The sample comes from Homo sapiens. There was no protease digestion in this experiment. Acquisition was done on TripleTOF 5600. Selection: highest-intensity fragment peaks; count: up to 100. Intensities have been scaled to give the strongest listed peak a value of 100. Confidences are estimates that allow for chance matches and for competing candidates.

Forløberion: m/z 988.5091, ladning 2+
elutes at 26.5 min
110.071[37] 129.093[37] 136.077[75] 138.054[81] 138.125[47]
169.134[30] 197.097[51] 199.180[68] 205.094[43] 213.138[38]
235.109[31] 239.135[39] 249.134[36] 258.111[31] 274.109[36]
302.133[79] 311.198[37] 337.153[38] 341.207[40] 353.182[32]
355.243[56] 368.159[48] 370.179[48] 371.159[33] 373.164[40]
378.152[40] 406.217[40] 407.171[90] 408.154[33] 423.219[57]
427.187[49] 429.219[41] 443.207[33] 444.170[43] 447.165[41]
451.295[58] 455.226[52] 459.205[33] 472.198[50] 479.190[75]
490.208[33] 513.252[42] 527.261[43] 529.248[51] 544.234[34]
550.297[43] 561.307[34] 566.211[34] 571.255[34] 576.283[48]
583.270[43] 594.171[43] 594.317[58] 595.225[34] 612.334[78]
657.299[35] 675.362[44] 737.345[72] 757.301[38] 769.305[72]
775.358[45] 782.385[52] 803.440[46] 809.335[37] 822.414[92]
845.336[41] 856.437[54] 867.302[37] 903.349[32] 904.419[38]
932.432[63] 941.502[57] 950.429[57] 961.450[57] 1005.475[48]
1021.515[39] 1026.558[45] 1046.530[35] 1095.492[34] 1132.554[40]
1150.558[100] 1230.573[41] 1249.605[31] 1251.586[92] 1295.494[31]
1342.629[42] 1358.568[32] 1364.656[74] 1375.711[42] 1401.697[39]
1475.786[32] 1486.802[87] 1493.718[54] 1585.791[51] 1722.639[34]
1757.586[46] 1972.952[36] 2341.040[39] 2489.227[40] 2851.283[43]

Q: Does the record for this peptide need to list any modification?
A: Modifications to report: none.

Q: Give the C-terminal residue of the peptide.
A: Glutamate (E)

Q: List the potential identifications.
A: LLQQELTEAQKGFQDVE (99%)

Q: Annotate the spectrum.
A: 199.180 [a2], 355.243 [b3], 472.198 [y4-H2O], 490.208 [y4], 594.317 [b5-H2O], 612.334 [b5], 822.414 [y7], 856.437 [b15-H2O^2], 932.432 [y8-H2O], 1021.515 [y9], 1026.558 [b9], 1132.554 [y10-H2O], 1150.558 [y10], 1251.586 [y11], 1364.656 [y12], 1486.802 [b13], 1493.718 [y13]

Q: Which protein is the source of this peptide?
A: Bone marrow stromal antigen 2 (BST2, Q10589), residues 69 to 85.

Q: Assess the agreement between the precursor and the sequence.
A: Theory gives m/z 988.5022; the error is then +7.0 ppm.

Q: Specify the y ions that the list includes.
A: y4, y7, y9, y10, y11, y12 and y13.

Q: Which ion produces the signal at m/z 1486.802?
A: The m/z 1486.802 peak is b13, meaning the first 13 residues (LLQQELTEAQKGF), charge 1+.